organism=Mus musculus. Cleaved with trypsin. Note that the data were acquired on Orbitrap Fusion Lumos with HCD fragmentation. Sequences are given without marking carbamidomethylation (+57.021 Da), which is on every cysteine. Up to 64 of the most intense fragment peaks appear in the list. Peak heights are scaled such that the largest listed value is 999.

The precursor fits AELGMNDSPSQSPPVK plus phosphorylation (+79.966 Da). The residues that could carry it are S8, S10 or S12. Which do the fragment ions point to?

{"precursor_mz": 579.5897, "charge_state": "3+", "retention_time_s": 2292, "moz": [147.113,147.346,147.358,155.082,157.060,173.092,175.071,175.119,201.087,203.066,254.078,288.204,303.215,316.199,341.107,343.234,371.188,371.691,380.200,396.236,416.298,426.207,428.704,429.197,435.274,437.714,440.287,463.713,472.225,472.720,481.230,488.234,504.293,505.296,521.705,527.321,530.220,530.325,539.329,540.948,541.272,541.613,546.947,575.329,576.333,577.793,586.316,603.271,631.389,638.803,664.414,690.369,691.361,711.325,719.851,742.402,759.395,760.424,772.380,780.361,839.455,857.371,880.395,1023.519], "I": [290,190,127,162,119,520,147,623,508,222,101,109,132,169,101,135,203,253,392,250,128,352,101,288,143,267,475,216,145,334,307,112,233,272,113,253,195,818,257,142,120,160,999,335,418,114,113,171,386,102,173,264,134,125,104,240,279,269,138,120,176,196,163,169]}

Placement on S8 fits y7 at 742.402 and y8 at 839.455; placement on S10 does not. On the basis of y5 at 527.321, y7 at 742.402 and y8 at 839.455, the site that fits is S8, not S12. AELGMNDS[+79.9663]PSQSPPVK, modified at S8.

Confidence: firm
Annotation: y1 at 147.113; y3 at 343.234; y4 at 440.287; y5 at 527.321; y7 at 742.402; y8 at 839.455; b2 at 201.087; b4 at 371.188; y10-H3PO4 at 1023.519; y14-H3PO4^2+ at 719.851; a2 at 173.092